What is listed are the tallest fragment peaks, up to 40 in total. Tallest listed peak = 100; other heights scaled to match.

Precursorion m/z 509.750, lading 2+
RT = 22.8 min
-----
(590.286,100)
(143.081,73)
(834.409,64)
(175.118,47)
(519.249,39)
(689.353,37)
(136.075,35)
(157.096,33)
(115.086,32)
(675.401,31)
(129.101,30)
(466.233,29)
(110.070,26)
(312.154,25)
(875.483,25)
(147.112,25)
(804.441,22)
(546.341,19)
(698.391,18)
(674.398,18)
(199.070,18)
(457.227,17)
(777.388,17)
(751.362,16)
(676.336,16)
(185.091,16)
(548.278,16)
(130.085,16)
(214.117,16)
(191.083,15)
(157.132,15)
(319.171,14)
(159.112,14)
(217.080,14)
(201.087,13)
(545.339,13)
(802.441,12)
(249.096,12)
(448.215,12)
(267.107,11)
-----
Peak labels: 175.118 [y1 +R] | 548.278 [y4 +EML] | 676.336 [y5 +Q] | 777.388 [y6 +T] | 834.409 [y7 +G] | 466.233 [y8(2+) +P] | 185.091 [b2 +SP] | 457.227 [y8-H2O(2+)] | 157.096 [a2] | 214.117 [a3]
Best hit: SPGTQEMLR (secure, 99%)
Modifications: none
Chemical formula: C41H71N13O15S
Theoretical neutral mass: 1017.4913 Da
From protein: DNA-directed RNA polymerase I subunit RPA1 (POLR1A, O95602)
Residues: 1114-1122
Organism: Homo sapiens
Residues whose order the peaks leave open: E6-L8

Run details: The sample is from Homo sapiens. Sample conditions: strain: A549; material: cell lysate immunoprecipitate; extract: anti-FLAG immunoprecipitation. Peptides were generated by digestion with trypsin. MS instrument: Orbitrap Exploris 480 | fragmentation: HCD.